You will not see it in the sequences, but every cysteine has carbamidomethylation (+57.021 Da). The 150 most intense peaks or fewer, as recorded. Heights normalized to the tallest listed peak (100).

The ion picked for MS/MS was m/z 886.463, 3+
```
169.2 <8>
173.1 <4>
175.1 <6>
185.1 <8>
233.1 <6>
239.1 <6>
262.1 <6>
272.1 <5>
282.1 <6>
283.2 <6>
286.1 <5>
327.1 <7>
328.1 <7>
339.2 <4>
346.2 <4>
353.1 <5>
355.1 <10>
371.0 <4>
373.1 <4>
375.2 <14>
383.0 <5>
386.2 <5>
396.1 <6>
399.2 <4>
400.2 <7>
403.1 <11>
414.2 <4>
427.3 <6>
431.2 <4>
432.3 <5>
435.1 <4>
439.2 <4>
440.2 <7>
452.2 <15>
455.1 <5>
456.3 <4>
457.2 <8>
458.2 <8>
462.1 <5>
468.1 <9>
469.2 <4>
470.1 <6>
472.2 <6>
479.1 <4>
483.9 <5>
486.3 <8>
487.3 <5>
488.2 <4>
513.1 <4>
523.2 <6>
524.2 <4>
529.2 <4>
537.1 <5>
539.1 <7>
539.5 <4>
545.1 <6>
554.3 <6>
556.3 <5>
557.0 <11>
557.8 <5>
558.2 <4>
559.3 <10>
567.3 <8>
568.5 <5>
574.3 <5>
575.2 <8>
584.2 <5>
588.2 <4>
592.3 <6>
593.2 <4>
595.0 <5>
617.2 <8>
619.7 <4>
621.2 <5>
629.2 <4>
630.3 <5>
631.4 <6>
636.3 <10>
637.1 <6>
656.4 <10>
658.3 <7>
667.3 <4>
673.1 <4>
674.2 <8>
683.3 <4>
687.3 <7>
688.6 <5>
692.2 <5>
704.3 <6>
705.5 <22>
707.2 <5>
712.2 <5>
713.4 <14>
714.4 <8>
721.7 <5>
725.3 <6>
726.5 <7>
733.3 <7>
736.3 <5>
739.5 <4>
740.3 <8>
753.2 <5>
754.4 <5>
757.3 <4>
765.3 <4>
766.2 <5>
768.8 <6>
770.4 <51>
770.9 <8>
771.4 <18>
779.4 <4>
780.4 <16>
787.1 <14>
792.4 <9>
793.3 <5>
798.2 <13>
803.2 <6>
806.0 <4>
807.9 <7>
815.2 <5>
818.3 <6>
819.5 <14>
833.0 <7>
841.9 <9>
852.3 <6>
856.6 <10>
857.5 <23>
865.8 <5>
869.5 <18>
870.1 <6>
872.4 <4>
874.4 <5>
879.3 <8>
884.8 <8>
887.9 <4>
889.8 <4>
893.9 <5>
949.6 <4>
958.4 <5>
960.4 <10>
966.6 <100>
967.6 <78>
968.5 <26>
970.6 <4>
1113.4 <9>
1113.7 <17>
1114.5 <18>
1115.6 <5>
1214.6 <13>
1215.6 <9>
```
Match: IAVDSVSVQAACNQTFPVGGPAIISR [near certain]
Modified residues: only the fixed ones
Molecular formula: C115H189N33O37S
Calculated monoisotopic mass: 2656.3643 Da
Share of listed intensity explained: 31%
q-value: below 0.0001
Measured neutral mass: 2656.367 Da
Fragment ions:
  175.1 y1
  262.1 y2
  375.2 y3
  559.3 y5
  656.4 y6
  713.4 y7
  770.4 y8
  869.5 y9
  966.6 y10
  1113.7 y11
  1214.6 y12
  185.1 b2
  399.2 b4
  486.3 b5
  468.1 b5-H2O
  458.2 a5
  714.4 y7 M+1
  967.6 y10 M+1
  1215.6 y12 M+1

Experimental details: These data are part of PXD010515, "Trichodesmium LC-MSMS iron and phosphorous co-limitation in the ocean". Material from Trichodesmium erythraeum IMS101 was analysed. Experimental condition: strain: IMS101. Protease for the digest: trypsin. Mass spectrometer: Orbitrap Fusion. MS2 resolution: low (0.5 m/z tolerance).